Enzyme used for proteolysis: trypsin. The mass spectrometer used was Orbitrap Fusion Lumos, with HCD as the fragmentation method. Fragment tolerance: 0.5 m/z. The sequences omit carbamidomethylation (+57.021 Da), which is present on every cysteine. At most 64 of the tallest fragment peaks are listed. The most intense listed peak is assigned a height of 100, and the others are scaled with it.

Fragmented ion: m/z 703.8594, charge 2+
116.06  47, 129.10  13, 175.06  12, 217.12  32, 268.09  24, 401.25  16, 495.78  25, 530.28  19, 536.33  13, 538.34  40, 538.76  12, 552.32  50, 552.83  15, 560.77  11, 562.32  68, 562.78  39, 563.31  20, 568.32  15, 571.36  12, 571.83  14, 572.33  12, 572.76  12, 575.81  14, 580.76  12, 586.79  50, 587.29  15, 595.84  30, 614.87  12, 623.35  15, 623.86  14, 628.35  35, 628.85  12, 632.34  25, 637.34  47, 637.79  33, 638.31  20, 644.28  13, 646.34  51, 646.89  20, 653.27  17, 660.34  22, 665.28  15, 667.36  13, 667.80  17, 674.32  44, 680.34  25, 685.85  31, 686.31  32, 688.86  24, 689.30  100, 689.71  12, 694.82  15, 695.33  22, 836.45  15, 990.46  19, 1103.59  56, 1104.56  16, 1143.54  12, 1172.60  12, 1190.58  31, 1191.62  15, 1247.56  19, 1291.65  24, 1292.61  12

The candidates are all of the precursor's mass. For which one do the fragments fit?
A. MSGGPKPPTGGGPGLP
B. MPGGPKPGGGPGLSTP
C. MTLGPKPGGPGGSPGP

B.

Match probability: 0.99
Fragment annotation:
- y1, 116.06
- y2, 217.12
- y6, 571.36
- y7, 628.35
- b6, 568.32
- b7, 665.28
- b10, 836.45
- b12, 990.46
- b12(2+), 495.78
- b13, 1103.59
- b14, 1190.58
- b14(2+), 595.84
- b15, 1291.65
- b15(2+), 646.34
- y8-18, 667.36
- b3-18, 268.09
- b14-18, 1172.60
- b13(2+) or y13-18(2+), 552.32
- precursor-18(2+), 694.82
- b14 iso1, 1191.62
- b15 iso1, 1292.61